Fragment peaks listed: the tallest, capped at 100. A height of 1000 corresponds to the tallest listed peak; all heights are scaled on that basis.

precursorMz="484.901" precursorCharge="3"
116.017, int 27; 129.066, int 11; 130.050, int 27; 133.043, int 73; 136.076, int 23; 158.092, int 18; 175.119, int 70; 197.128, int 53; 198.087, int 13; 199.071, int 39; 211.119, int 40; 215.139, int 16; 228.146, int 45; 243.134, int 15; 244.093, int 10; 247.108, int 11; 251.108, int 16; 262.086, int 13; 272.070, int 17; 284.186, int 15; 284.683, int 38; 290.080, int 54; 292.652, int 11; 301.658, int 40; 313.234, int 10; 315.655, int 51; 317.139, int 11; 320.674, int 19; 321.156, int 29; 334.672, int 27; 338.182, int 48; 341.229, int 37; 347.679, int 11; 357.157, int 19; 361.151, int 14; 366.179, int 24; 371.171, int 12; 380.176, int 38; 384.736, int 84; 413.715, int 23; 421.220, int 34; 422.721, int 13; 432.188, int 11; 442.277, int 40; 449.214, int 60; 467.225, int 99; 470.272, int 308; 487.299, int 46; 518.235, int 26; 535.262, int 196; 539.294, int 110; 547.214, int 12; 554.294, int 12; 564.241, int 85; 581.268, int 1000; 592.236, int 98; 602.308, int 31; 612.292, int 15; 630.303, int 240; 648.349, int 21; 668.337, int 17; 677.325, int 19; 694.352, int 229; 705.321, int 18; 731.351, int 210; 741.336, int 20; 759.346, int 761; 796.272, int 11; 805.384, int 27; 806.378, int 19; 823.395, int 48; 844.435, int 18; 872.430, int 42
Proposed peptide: ARLEC(cam)EINT(fo)YR
Assignment confidence: probable
Modifications: carbamidomethylation on C5 and formylation on T9; Molecular formula: C60H97N19O21S; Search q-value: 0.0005; Measured neutral mass: 1451.681 Da; Residues the ladder does not order: A1-R2
Marked peaks: 581.27: y(4), 759.35: b(6), 470.27: b(4), 630.30: b(5), 694.35: y(5), 731.35: a(6), 467.23: y(3), 564.24: y(4)-NH3, 133.04: imm. C(cam), 175.12: y(1), 449.21: y(3)-H2O, 290.08: internal EC(cam), 315.66: b(5)^2, 338.18: y(2), 823.40: y(6), 228.15: b(2), 872.43: b(7), 211.12: b(2)-NH3, 442.28: a(4), 380.18: b(6)^2, 341.23: b(3), 602.31: a(5), 321.16: y(2)-NH3, 805.38: y(6)-H2O, 136.08: imm. Y, 741.34: b(6)-H2O, 677.33: y(5)-NH3, 844.44: a(7), 158.09: y(1)-NH3, 272.07: internal EC(cam)-H2O, 215.14: internal LE-CO, 243.13: internal LE, 612.29: b(5)-H2O, 262.09: internal EC(cam)-CO, 371.17: b(6)-H2O^2, 347.68: y(5)^2, 313.23: a(3), 244.09: internal NT(fo)

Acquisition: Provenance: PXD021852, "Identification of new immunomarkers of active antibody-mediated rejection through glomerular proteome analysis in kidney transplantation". The sample comes from Homo sapiens. Fifty glomerular sections laser-microdissected from FFPE biopsies; formalin cross-link reversal, short SDS-PAGE, in-gel trypsin digestion; nanoLC C18 50 cm, 55 min gradient, Orbitrap Fusion Lumos positive DDA HCD; Mascot search, label-free XIC quantification. Experimental condition: material: laser-microdissected glomeruli from FFPE kidney allograft biopsy. The protease here was trypsin. The instrument was Orbitrap Fusion Lumos.